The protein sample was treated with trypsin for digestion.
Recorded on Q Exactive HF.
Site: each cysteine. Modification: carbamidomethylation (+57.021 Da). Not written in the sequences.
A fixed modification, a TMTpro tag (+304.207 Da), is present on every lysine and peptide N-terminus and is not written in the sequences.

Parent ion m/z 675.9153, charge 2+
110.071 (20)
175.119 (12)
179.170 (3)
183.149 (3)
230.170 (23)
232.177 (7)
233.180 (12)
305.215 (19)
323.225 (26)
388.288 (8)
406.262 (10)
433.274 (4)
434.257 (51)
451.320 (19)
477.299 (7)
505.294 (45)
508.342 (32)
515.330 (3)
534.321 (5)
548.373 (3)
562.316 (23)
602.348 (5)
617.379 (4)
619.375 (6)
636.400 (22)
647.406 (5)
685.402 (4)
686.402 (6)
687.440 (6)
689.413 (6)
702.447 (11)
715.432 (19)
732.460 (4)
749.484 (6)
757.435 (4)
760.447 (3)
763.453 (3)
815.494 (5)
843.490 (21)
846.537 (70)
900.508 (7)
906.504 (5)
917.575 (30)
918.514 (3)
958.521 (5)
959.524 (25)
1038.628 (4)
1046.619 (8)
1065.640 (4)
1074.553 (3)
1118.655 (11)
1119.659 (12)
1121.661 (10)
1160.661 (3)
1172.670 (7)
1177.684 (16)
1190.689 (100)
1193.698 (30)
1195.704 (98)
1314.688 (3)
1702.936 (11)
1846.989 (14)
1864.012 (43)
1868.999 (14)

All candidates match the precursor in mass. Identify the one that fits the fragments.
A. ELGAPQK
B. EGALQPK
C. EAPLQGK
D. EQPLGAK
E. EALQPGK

C

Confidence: 99%
Peak identities:
305.215 cleaved tag
406.262 a1
434.257 b1
451.320 y1
477.299 a2
505.294 b2
508.342 y2
602.348 b3
619.375 y3-NH3
636.400 y3
687.440 a4
715.432 b4
732.460 y4-NH3
749.484 y4
815.494 a5
843.490 b5
846.537 y5
900.508 b6
917.575 y6